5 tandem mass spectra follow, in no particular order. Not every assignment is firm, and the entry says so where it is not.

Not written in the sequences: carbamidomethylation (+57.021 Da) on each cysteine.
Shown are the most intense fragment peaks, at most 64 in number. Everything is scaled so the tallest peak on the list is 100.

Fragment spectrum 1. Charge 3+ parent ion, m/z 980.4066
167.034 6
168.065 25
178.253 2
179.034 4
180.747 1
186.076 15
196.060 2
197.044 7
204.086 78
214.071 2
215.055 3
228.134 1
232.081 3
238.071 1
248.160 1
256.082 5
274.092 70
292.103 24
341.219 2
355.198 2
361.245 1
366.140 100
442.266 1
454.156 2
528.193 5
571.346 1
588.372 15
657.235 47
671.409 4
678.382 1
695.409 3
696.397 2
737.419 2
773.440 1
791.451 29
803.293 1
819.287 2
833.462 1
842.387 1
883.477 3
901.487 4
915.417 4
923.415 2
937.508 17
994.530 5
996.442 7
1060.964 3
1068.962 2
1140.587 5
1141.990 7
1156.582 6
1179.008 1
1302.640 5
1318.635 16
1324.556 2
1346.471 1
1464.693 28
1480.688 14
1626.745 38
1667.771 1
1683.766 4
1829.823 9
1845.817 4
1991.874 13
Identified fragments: -
Likeliest peptide: unidentified
Observed mass: 2938.198 Da

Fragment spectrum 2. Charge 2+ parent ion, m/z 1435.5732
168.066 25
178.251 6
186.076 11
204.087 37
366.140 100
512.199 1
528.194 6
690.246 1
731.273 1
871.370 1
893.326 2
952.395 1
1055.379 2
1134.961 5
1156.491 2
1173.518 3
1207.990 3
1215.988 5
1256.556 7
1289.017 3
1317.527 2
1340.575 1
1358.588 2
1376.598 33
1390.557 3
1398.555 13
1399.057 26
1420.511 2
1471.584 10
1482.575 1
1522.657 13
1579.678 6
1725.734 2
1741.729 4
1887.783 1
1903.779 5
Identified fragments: -
Likeliest peptide: no reliable match
Observed mass: 2869.132 Da

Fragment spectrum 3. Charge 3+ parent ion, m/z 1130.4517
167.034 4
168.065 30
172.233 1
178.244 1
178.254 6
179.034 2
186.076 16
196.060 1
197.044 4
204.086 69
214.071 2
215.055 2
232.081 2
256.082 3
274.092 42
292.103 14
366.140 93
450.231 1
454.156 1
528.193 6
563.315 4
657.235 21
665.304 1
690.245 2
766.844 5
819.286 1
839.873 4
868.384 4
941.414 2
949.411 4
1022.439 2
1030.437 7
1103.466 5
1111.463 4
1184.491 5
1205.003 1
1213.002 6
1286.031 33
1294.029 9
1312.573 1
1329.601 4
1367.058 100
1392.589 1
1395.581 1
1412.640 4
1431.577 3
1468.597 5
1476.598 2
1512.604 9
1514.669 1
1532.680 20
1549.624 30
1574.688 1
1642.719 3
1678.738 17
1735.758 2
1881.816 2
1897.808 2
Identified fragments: -
Likeliest peptide: unassigned
Observed mass: 3388.333 Da

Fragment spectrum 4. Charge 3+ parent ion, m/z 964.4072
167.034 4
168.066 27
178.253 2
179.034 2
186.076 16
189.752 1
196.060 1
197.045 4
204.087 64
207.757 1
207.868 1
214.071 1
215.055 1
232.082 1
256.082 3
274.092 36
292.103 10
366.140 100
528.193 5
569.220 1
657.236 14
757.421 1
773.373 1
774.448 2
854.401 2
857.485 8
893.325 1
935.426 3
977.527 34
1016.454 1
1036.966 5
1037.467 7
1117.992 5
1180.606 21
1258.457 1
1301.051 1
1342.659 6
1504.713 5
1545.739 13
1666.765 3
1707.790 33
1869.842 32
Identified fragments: -
Likeliest peptide: none found
Observed mass: 2890.200 Da

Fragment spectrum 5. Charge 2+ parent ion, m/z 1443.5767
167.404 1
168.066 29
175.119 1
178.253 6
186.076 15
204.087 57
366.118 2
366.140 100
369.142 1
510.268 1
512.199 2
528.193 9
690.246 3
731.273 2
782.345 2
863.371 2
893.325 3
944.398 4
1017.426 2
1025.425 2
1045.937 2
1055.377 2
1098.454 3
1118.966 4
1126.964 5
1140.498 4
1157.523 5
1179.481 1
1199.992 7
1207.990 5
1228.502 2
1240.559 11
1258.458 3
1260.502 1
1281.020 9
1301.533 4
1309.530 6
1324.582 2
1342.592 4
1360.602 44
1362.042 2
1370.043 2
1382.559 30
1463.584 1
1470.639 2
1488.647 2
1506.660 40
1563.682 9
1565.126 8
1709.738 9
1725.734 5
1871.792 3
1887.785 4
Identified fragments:
175.12: y1+
510.27: y4+
369.14: b3-H2O+
168.07: HexNAc-2H2O oxonium
186.08: HexNAc-H2O oxonium
204.09: HexNAc oxonium
366.14: HexHexNAc oxonium
512.20: HexHexNAcFuc oxonium
528.19: Hex2HexNAc oxonium
782.35: Y2++
863.37: Y3++
944.40: Y4++
1025.43: Y5++
1157.52: Y0+
1360.60: Y1+
1506.66: Y1+Fuc+
1563.68: Y2+
1709.74: Y2+Fuc+
1725.73: Y3+
1887.79: Y4+
Likeliest peptide: EEQFN[+1727.6130]STFR at M+1
Estimated probability: 0.90
Could also be: -
Elemental formula: C116H181N17O67; Observed mass: 2885.139 Da (M+1 peak)

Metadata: Organism: Homo sapiens. The proteins had been digested by trypsin. Precursors were fragmented using HCD; instrument: Orbitrap Fusion Lumos.